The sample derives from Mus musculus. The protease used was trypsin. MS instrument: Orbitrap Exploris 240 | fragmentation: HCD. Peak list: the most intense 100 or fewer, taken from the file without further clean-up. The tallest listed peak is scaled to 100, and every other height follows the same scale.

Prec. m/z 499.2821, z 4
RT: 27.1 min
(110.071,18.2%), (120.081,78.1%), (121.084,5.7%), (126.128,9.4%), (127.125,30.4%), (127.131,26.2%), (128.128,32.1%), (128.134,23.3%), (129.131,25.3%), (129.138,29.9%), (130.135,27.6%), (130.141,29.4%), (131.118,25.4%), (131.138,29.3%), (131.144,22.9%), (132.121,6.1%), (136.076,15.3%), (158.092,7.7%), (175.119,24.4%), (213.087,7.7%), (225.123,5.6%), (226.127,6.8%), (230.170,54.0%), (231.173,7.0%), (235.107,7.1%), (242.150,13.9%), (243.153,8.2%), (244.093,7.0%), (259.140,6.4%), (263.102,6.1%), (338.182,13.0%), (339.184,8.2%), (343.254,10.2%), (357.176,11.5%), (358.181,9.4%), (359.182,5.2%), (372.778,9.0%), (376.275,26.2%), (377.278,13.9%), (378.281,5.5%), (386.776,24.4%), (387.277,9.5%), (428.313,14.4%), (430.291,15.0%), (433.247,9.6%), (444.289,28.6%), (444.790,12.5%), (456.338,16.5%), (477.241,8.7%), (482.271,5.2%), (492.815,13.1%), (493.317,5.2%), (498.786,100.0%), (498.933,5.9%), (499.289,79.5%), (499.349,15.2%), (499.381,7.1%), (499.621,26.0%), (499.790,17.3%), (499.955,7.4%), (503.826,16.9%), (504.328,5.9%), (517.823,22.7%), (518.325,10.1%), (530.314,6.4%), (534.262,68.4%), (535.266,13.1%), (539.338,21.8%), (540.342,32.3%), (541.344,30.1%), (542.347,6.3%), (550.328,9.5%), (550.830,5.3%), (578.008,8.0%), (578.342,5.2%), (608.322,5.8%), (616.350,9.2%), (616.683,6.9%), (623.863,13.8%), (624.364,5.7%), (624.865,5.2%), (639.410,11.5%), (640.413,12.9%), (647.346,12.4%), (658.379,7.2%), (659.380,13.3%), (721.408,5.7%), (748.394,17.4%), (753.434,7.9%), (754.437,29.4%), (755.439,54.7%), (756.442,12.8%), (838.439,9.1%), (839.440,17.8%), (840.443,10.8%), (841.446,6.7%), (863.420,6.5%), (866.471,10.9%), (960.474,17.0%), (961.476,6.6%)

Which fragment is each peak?
m/z 175.119: y1 +R
m/z 477.241: y4 +SNT
m/z 534.262: y5 +G
m/z 647.346: y6 +L
m/z 748.394: y7 +T
m/z 863.420: y8 +D
m/z 960.474: y9 +P
m/z 578.008: y12^3 +GK(+229.16)K(+229.16)
m/z 616.350: y13^3 +D
m/z 263.102: b2 +FD
m/z 517.823: b5^2 +GK(+229.16)K(+229.16)
m/z 623.863: b7^2 +PD
m/z 158.092: y1-NH3
m/z 259.140: y2-NH3
m/z 235.107: a2
m/z 530.314: DGK(+229.16) internal
m/z 120.081: imm. F
m/z 230.170: tag ion
m/z 126.128: tag reporter
m/z 127.125: tag reporter
m/z 127.131: tag reporter
m/z 128.128: tag reporter
m/z 128.134: tag reporter
m/z 129.131: tag reporter
m/z 129.138: tag reporter
m/z 130.135: tag reporter
m/z 130.141: tag reporter
m/z 131.138: tag reporter
m/z 131.144: tag reporter
m/z 121.084: imm. F M+1
m/z 231.173: tag ion M+1
m/z 518.325: b5^2 M+1
m/z 535.266: y5 M+1
m/z 578.342: y12^3 M+1
m/z 616.683: y13^3 M+1
m/z 624.364: b7^2 M+1
m/z 624.865: b7^2 M+2
m/z 961.476: y9 M+1

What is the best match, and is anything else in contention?
FDGK(+229.16)K(+229.16)PDTLGSNTR
Certainty: secure